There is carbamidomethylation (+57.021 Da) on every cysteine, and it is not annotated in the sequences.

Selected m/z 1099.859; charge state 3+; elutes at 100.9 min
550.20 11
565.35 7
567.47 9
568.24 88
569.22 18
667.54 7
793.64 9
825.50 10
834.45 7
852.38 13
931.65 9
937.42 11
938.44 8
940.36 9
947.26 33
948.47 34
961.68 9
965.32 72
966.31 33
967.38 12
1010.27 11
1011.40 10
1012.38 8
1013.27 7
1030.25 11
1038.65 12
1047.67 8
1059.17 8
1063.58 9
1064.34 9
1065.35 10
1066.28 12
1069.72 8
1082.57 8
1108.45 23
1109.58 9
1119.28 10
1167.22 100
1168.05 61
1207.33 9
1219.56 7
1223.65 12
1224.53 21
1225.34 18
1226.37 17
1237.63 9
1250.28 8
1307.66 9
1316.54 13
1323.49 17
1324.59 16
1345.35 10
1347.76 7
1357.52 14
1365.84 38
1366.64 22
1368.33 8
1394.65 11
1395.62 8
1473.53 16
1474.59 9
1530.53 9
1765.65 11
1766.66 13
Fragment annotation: 568.24 (y6), 825.50 (y9), 940.36 (y10), 1011.40 (y11), 1108.45 (y12), 1323.49 (y14), 1394.65 (y15), 948.47 (y20²⁺), 1167.22 (y25²⁺), 1223.65 (y26²⁺), 852.38 (b7), 965.32 (b8), 1119.28 (b10), 1473.53 (b14), 1530.53 (b15), 1316.54 (b26²⁺), 1365.84 (b27²⁺), 550.20 (y6-H2O), 1219.56 (y13-NH3), 947.26 (b8-H2O), 569.22 (y6 isotope), 966.31 (b8 isotope), 1109.58 (y12 isotope), 1324.59 (y14 isotope), 1395.62 (y15 isotope), 1474.59 (b14 isotope)
Proposed peptide: FHTSTYDLPGPEGAGPFEASQPADSAVPATSGK[Label:13C(6)15N(2)] (prob. 90%)
Mods: a heavy SILAC label on K33
Formula: C139[13C]6H213N35[15N]2O51
Calculated monoisotopic mass: 3296.5353 Da
Explained intensity: 59%
Cleavages seen: 14 of 32
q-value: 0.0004
Protein match: Microtubule-associated protein 1A (MAP1A, P78559)

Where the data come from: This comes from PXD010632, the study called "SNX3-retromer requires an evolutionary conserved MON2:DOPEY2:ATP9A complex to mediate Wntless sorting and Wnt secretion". The biological material was derived from Homo sapiens. Recorded for this sample: strain: RPE-1; material: cell lysate; extract: GFP nanotrap immunoprecipitation; silac channels: GFP (light), GFP-SNX3 (medium), GFP-SNX12 (heavy). Protein digestion was performed with trypsin. Spectra from LTQ Orbitrap Velos, fragmentation method CID. The fragment scans are low resolution (about ±0.5 m/z).